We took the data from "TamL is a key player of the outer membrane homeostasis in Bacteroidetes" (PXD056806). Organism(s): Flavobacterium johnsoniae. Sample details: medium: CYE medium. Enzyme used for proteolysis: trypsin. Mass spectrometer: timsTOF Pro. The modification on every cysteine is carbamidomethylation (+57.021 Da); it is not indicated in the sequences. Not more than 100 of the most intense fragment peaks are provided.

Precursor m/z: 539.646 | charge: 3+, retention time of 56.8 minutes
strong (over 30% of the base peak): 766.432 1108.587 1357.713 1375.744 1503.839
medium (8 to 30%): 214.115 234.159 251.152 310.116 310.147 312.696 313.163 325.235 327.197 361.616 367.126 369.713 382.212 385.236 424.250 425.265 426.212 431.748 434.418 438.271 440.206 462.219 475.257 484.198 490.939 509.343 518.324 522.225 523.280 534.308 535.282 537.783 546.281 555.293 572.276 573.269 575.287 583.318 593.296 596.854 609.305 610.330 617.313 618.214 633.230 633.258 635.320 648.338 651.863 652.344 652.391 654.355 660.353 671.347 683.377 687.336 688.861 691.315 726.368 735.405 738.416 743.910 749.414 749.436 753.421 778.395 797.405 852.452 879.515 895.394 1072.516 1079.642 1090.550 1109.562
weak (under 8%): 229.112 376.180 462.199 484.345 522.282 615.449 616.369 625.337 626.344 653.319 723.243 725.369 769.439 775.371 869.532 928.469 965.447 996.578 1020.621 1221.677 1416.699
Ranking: {"IKGPLNDLNLNHLR": 0.99}
Elemental formula: C71H121N23O20 | Theoretical neutral mass: 1615.9158 Da | Explained intensity: 35% | Bond coverage: 8 of 13 | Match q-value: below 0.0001 | Protein match: Translocation and assembly module TamB C-terminal domain-containing protein (Fjoh_4592, A5FB26) | Location: 274-287
Ions assigned:
1375.744 → y12
1503.839 → y13
766.432 → y6
1108.587 → y9
738.416 → b7
652.391 → y5
879.515 → y7
546.281 → y9-NH3(2+)
431.748 → y7-NH3(2+)
369.713 → b7(2+)
743.910 → y13-NH3(2+)
382.212 → GPLN internal
749.414 → y6-NH3
509.343 → b5
425.265 → y3
1221.677 → y10
522.282 → y4-NH3